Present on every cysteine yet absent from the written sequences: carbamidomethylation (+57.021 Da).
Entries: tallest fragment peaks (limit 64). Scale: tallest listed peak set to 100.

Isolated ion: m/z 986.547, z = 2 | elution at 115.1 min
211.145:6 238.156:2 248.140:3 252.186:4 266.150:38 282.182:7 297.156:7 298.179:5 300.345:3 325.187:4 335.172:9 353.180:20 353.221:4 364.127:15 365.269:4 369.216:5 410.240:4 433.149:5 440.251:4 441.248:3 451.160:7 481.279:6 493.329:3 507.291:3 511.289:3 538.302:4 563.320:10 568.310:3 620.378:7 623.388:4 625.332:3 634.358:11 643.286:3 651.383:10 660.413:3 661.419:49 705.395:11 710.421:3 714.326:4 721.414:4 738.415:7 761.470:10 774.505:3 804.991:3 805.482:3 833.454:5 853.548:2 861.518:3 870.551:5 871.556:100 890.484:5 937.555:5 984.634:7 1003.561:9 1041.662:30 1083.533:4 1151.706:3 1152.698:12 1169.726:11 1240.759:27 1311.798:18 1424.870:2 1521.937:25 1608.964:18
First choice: S[+79.9663]PVSPLAAQGIPLPAQLTK[+4.0251] (near certain, 99%)
Theoretical neutral mass: 1971.0744 Da
Share of listed intensity explained: 88%
Bonds covered: 14 of 18
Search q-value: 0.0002
Measured neutral mass: 1971.079 Da
Fragment assignments:
252.186 → y2+ +TK[+4.0251]
365.269 → y3+ +L
493.329 → y4+ +Q
661.419 → y6+ +PA
774.505 → y7+ +L
871.556 → y8+ +P
984.634 → y9+ +I
1041.662 → y10+ +G
1169.726 → y11+ +Q
1240.759 → y12+ +A
1311.798 → y13+ +A
1424.870 → y14+ +L
1521.937 → y15+ +P
761.470 → y15++
1608.964 → y16+ +S
804.991 → y16++
364.127 → b3+ +S[+79.9663]PV
451.160 → b4+ +S
853.548 → y8-H2O+
1151.706 → y11-H2O+
1152.698 → y11-NH3+
266.150 → b3-H3PO4+
353.180 → b4-H3PO4+
433.149 → b4-H2O+
563.320 → b6-H3PO4+
643.286 → b6-H2O+
634.358 → b7-H3PO4+
714.326 → b7-H2O+
705.395 → b8-H3PO4+
833.454 → b9-H3PO4+
890.484 → b10-H3PO4+
1003.561 → b11-H3PO4+
1083.533 → b11-H2O+
937.555 → precursor-H3PO4++
211.145 → internal PL
282.182 → internal PLA
297.156 → internal PAQ
298.179 → internal SPL
353.221 → internal PLAA
369.216 → internal SPLA
410.240 → internal LPAQ
481.279 → internal PLAAQ
507.291 → internal PLPAQ
511.289 → internal PAQLT
538.302 → internal PLAAQG
620.378 → internal PLPAQL

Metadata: The specimen is from Homo sapiens. Sample details: strain: Jurkat (CD22BBz CAR clone) co-incubated with NALM6; material: cells; time: 15 min co-incubation; extract: phosphopeptides (TiO2 and Fe-NTA enrichment); fraction: high pH fraction 6. Protein cleavage by trypsin. Peptides were fragmented with HCD and the spectra were recorded on Q Exactive HF-X.